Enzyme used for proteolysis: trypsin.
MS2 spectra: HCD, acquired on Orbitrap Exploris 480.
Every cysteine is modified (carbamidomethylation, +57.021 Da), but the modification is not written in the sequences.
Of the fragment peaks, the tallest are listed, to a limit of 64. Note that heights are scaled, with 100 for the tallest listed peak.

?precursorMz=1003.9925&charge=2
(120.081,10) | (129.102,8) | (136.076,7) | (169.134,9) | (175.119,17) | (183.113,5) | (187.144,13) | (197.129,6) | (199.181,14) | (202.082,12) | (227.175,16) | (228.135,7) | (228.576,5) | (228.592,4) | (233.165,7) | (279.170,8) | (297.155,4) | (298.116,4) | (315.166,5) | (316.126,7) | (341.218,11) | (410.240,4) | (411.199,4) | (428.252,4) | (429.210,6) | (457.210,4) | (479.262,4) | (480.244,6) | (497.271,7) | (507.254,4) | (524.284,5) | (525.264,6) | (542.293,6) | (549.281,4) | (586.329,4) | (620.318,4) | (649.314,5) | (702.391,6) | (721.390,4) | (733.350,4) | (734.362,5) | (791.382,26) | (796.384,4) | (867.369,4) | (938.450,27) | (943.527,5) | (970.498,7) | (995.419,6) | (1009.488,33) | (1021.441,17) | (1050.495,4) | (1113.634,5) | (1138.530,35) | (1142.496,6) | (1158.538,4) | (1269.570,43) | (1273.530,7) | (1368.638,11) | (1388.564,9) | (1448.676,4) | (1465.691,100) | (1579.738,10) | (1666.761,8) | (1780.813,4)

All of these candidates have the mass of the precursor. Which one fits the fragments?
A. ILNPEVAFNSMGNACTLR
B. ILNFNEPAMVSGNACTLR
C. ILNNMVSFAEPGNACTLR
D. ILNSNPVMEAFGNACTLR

Option D, ILNSNPVMEAFGNACTLR. Matches among the b and y ions: 9 for A, 9 for B, 9 for C and 19 for D.

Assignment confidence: 99%
Explained peaks:
120.081  F immonium
169.134  int. PV-CO
175.119  y1
197.129  int. PV
199.181  a2
202.082  int. NS
227.175  b2
228.135  int. LN
297.155  int. LNS-H2O
298.116  int. NSN-H2O
315.166  int. LNS
316.126  int. NSN
341.218  b3
410.240  b4-H2O
428.252  b4
429.210  int. LNSN
457.210  int. PVME
524.284  b5-H2O
525.264  b5-NH3
542.293  b5
549.281  y4
620.318  y5
721.390  b7-NH3
733.350  y13++
734.362  y6
791.382  y7
938.450  y8
1009.488  y9
1138.530  y10
1269.570  y11
1368.638  y12
1448.676  y13-NH3
1465.691  y13
1579.738  y14
1666.761  y15
1780.813  y16